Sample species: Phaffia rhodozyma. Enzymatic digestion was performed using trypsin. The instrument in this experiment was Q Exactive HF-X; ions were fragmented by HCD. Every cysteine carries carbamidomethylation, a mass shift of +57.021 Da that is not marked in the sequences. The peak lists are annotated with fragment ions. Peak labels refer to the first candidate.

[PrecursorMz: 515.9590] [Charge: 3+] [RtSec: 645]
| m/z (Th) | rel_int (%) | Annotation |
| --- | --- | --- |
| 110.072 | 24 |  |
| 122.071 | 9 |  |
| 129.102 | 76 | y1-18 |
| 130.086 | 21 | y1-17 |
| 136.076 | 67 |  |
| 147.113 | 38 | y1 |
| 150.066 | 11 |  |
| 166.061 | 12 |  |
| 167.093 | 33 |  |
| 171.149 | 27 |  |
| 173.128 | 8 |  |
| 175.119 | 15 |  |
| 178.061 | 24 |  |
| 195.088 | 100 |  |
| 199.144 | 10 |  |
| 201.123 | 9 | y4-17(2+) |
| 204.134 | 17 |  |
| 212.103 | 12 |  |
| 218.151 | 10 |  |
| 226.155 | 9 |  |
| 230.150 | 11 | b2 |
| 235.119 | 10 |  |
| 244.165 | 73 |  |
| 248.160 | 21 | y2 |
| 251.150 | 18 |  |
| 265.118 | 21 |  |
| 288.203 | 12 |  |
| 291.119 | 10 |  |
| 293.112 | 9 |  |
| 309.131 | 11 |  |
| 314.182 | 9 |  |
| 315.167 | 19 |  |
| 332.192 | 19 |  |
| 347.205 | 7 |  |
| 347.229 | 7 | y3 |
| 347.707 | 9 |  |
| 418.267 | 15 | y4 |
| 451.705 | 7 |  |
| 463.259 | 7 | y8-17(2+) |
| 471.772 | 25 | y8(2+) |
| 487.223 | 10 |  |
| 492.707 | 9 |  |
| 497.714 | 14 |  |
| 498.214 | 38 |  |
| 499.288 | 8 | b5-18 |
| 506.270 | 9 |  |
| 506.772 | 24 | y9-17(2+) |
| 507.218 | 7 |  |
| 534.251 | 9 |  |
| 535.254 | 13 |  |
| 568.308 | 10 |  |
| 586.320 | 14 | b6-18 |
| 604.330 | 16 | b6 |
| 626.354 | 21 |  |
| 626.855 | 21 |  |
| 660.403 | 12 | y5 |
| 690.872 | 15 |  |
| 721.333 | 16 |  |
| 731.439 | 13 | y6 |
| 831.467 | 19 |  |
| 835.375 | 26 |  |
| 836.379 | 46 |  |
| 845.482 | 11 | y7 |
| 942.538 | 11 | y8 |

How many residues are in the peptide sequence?
It has 14 residues.

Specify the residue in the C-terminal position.
Lysine, symbol K.

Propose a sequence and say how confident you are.
KTVSTSPNAK[GG]AVTK
Confidence: 0.99

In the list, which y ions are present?
y1, y2, y3, y4, y5, y6, y7 and y8.

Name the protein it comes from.
Ribosomal protein l38e (A0A0F7SLQ9), residues 27 to 40.

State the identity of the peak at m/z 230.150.
m/z 230.150 = b2; the first 2 residues (KT), charge 1+.

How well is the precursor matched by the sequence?
The computed m/z is 515.9580; the error is therefore +1.9 ppm.